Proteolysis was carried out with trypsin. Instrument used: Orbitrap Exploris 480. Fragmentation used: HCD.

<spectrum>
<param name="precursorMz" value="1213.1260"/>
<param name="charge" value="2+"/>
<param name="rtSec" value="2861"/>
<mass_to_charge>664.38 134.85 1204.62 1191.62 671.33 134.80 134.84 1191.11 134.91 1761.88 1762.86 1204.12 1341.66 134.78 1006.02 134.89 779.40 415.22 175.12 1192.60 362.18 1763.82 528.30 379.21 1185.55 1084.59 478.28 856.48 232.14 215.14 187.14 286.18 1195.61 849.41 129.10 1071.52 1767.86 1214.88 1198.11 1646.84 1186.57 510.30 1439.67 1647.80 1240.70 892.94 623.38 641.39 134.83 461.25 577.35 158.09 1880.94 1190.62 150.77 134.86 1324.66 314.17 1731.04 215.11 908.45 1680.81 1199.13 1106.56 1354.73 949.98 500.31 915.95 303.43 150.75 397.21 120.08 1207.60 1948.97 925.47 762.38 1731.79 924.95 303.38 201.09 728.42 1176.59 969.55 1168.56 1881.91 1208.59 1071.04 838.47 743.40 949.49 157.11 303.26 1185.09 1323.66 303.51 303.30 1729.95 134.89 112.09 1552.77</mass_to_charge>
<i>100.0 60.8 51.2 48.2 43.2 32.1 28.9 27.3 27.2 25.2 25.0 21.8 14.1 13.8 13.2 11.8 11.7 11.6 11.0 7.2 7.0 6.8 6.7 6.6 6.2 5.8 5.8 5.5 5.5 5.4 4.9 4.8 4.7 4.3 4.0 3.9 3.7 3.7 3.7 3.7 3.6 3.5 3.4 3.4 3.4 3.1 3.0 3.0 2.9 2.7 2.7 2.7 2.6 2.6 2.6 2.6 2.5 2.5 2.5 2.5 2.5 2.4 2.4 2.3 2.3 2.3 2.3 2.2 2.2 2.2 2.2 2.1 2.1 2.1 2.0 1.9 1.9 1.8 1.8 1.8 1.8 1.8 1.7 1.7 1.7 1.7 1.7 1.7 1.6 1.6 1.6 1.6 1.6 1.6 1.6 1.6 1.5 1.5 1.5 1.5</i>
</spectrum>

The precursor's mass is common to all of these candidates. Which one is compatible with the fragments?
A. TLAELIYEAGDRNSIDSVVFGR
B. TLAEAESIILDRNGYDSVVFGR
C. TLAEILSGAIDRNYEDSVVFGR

Answer: C

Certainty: 99%
Fragment assignments: [(175.12, "y_1"), (232.14, "y_2"), (379.21, "y_3"), (478.28, "y_4"), (577.35, "y_5"), (664.38, "y_6"), (779.40, "y_7"), (908.45, "y_8"), (1071.52, "y_9"), (1185.55, "y_10"), (1341.66, "y_11"), (671.33, "y_11 2+"), (849.41, "y_15 2+"), (892.94, "y_16 2+"), (1006.02, "y_18 2+"), (215.14, "b_2"), (286.18, "b_3"), (415.22, "b_4"), (528.30, "b_5"), (641.39, "b_6"), (728.42, "b_7"), (856.48, "b_9"), (969.55, "b_10"), (1084.59, "b_11"), (1240.70, "b_12"), (1354.73, "b_13"), (1646.84, "b_15"), (1761.88, "b_16"), (924.95, "b_17 2+"), (157.11, "y_1-H2O"), (158.09, "y_1-NH3"), (215.11, "y_2-NH3"), (362.18, "y_3-NH3"), (461.25, "y_4-NH3"), (762.38, "y_7-NH3"), (1323.66, "y_11-H2O"), (1439.67, "y_12-NH3"), (1680.81, "y_15-NH3"), (1880.94, "y_17-NH3"), (397.21, "b_4-H2O"), (510.30, "b_5-H2O"), (623.38, "b_6-H2O"), (838.47, "b_9-H2O"), (915.95, "b_17-H2O 2+"), (187.14, "a_2"), (500.31, "a_5"), (1204.12, "p-H2O 2+"), (1204.62, "p-NH3 2+"), (201.09, "int AE"), (314.17, "int LAE"), (112.09, "Imm-R-NH3"), (120.08, "Imm-F"), (1324.66, "y_11-H2O isotope")]